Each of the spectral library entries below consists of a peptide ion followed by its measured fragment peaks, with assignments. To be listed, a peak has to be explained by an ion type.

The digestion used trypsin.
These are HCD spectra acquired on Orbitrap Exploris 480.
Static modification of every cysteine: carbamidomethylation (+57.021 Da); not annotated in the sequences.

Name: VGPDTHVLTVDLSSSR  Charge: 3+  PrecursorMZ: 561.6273
110.071 221 imm H
129.102 713 a2
157.097 317 b2
173.128 202 int TV-CO
175.119 585 y1
201.123 225 int TV
239.114 253 int TH
349.182 264 y3
436.214 814 y4
451.192 231 int PDTH
549.299 572 y5
550.261 207 int PDTHV
579.288 204 a6
607.279 442 b6
664.325 999 y6
715.369 157 y13^2+
763.395 373 y7
783.401 154 y15-H2O^2+
792.405 478 y15^2+
792.905 568 y15^2+ isotope
864.440 848 y8
977.522 748 y9
1076.589 492 y10
1134.582 164 b11
Reliability: 0.99

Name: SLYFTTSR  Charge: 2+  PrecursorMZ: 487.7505
112.087 13 imm R-NH3
120.081 83 imm F
136.075 787 imm Y
158.092 19 y1-NH3
173.128 999 a2
175.118 73 y1
201.123 228 b2
245.124 41 y2-NH3
249.123 13 int FT
262.151 33 y2
283.143 153 int YF-CO
311.139 41 int YF
346.172 37 b3-H2O
363.198 77 y3
364.185 30 b3
378.687 30 y6-H2O^2+
412.186 13 int YFT
446.234 16 y4-H2O
447.218 24 y4-NH3
464.245 391 y4
593.303 61 y5-H2O
594.292 23 b5-H2O
611.313 595 y5
756.367 42 y6-H2O
757.352 33 y6-NH3
774.376 770 y6
Reliability: 0.99

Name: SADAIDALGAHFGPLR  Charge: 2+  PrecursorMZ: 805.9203
110.071 76 imm H
120.081 120 imm F
131.081 101 a2
159.076 181 b2
175.119 97 y1
187.071 63 int AD
274.103 514 b3
300.155 75 int DAI
317.145 98 a4
327.129 76 b4-H2O
345.140 599 b4
430.230 75 a5
442.277 217 y4
458.225 93 b5
519.795 98 y10^2+
573.249 92 b6
577.309 98 y11^2+
589.345 212 y5
626.277 63 b7-H2O
633.851 102 y12^2+
644.287 105 b7
669.369 94 y13^2+
726.404 253 y6
726.883 80 y14^2+
797.441 170 y7
854.462 884 y8
967.546 391 y9
1022.487 72 b11
1038.583 392 y10
1153.610 999 y11
1266.694 249 y12
Reliability: 0.99

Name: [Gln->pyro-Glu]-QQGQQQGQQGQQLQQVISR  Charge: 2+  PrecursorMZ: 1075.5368
175.119 284 y1
186.087 148 int QG
240.098 349 b2
257.124 154 int QQ
262.151 999 y2
297.119 351 b3
314.145 398 int QGQ
375.234 813 y3
397.182 82 a4
408.150 164 b4-NH3
425.177 579 b4
442.203 304 int QGQQ
474.302 426 y4
536.208 127 b5-NH3
553.235 597 b5
602.361 513 y5
664.268 113 b6-NH3
681.294 381 b6
721.290 96 b7-NH3
730.419 557 y6
738.315 333 b7
843.503 412 y7
854.445 87 y15-H2O^2+
866.374 109 b8
971.561 400 y8
994.432 188 b9
1051.453 109 b10
1099.619 141 y9
1139.615 92 y10-NH3
1156.641 872 y10
1267.675 141 y11-NH3
1284.700 529 y11
1412.759 150 y12
1452.753 143 y13-NH3
1469.778 789 y13
1580.811 110 y14-NH3
1597.837 249 y14
Reliability: 0.99

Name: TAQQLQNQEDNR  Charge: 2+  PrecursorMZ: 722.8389
145.097 435 a2
173.092 374 b2
175.119 191 y1
200.103 118 int AQ
242.150 105 int QL
257.124 378 int QQ
289.162 637 y2
301.150 356 b3
328.161 94 int AQQ
370.208 111 int QQL
404.188 199 y3
429.209 300 b4
533.232 93 y4
542.293 144 b5
627.795 391 y10-H2O^2+
661.296 121 y5
758.305 120 y6-NH3
775.333 978 y6
885.379 216 y7-H2O
886.366 388 y7-NH3
903.391 999 y7
1016.476 889 y8
1126.524 107 y9-H2O
1127.509 204 y9-NH3
1144.534 604 y9
1255.565 119 y10-NH3
1272.592 88 y10
Reliability: 0.99

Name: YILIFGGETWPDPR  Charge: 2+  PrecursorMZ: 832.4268
120.081 30 imm F
136.075 108 imm Y
175.119 40 y1
199.180 80 int IL-CO
227.175 52 int IL
233.164 13 int IF-CO
249.159 301 a2
255.145 16 y2-NH3
261.159 15 int IF
272.172 999 y2
277.154 450 b2
374.242 13 int LIF
390.238 251 b3
467.224 17 y4-NH3
475.327 28 a4
484.250 48 y4
503.321 23 b4
670.329 29 y5
771.379 37 y6
900.419 13 y7
957.442 41 y8
1014.462 171 y9
1161.530 302 y10
1274.612 88 y11
1387.698 68 y12
Reliability: 0.99